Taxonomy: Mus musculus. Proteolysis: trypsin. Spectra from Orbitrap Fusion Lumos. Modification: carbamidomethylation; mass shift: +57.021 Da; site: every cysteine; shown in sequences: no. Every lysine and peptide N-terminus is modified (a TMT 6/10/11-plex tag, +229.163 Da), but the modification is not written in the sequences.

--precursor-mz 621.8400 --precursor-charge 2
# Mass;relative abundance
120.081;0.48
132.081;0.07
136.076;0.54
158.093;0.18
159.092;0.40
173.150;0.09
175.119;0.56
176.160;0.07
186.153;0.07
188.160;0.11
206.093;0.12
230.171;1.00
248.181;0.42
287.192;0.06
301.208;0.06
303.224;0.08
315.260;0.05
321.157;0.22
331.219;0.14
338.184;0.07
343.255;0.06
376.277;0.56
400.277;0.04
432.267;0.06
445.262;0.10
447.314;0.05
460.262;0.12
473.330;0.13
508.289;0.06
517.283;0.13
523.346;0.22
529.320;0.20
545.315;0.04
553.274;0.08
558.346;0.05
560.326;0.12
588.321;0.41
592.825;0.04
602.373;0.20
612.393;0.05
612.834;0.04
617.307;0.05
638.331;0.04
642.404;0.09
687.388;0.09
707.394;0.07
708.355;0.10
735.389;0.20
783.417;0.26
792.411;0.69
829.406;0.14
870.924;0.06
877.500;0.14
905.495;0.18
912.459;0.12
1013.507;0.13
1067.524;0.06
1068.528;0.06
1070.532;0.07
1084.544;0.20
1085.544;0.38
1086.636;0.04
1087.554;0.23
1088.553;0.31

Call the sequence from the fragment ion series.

Charge 2+ and m/z 621.8400 put the neutral mass of the precursor at 1241.665 Da.

y ions read from the C-terminal end; the starting point is water plus a proton (19.018):
y1 175.119: +156.101 = R
y2 338.184: +163.065 = Y
y4 508.289: +170.105 = maybe A + V, or G + L/I; order not shown
y? 783.417: +275.128 = maybe F + Q; order not shown
y? 912.459: +129.042 = E
Gap between the last y ion and the whole peptide (MH+): 330.21 = T with the terminal +229.16

From the N-terminus, the b series, with one proton (1.007) as its origin:
b1 331.219: +330.212 = T with the terminal +229.16
b2 460.262: +129.043 = E
b3 517.283: +57.021 = G
b4 588.321: +71.038 = A
b5 735.389: +147.068 = F
b6 792.411: +57.022 = G
b7 905.495: +113.084 = L/I
Last b -> MH+ - H2O (whole peptide): 319.17 = maybe R + Y; order not shown

We match the spectrum to TEGAFGLYR, calculated mass 1241.661 Da. Note that the steps do not separate L from I.

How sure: near certain, 99%
Peak annotations:
120.08,imm(F)
136.08,imm(Y)
158.09,y1-NH3
175.12,y1
230.17,cleaved tag
303.22,a1
321.16,y2-NH3
331.22,b1
338.18,y2
432.27,a2
460.26,b2
508.29,y4
517.28,b3
560.33,a4
588.32,b4
612.83,parent-H2O^2
638.33,y5-NH3
707.39,a5
735.39,b5
783.42,y7
792.41,b6
877.50,a7
905.50,b7
912.46,y8